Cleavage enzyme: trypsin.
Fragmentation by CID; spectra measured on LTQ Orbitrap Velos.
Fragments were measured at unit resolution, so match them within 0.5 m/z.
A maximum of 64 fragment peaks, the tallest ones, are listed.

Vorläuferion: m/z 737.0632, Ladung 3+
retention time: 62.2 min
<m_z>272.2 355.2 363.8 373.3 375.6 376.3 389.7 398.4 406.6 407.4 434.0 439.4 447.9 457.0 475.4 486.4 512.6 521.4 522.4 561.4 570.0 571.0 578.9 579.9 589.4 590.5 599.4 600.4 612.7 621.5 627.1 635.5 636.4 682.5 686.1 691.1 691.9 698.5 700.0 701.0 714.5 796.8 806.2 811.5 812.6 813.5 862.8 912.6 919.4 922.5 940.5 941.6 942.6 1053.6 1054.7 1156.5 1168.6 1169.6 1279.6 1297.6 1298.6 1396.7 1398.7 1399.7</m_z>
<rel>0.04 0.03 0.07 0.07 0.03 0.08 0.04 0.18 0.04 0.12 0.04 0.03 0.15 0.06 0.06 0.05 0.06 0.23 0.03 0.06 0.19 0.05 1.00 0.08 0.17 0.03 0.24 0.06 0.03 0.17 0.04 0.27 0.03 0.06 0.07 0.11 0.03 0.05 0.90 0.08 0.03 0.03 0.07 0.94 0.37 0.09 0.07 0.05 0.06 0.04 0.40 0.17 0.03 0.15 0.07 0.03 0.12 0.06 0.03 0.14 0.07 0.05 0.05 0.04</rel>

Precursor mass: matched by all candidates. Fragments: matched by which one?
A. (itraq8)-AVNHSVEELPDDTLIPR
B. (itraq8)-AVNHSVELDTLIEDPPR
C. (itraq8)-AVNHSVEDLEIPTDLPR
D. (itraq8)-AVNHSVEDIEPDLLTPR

D = (itraq8)-AVNHSVEDIEPDLLTPR. b and y ions that find a matching peak: 18 for A, 17 for B, 23 for C and 30 for D.

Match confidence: 99%
Fragment assignments:
- 578.9: b8++
- 811.5: y7
- 700.0: b10++
- 940.5: y8
- 812.6: y7 isotope
- 635.5: b9++
- 599.4: y5
- 521.4: b7++
- 570.0: b8-H2O++
- 398.4: b5-H2O++
- 589.4: b3
- 941.6: y8 isotope
- 447.9: b6-H2O++
- 1053.6: y9
- 1297.6: y11
- 1168.6: y10
- 407.4: b5++
- 691.1: b10-H2O++
- 376.3: b1
- 1054.7: y9 isotope
- 1298.6: y11 isotope
- 806.2: b12++
- 363.8: b4++
- 373.3: y3
- 600.4: y5 isotope
- 475.4: b2
- 561.4: a3
- 457.0: b6++
- 1169.6: y10 isotope
- 1398.7: b10
- 698.5: a4
- 486.4: y4
- 912.6: b6
- 1396.7: y12
- 272.2: y2
- 922.5: y8-H2O
- 1399.7: b10 isotope
- 714.5: y6
- 355.2: y3-H2O
- 1156.5: b8
- 590.5: b3 isotope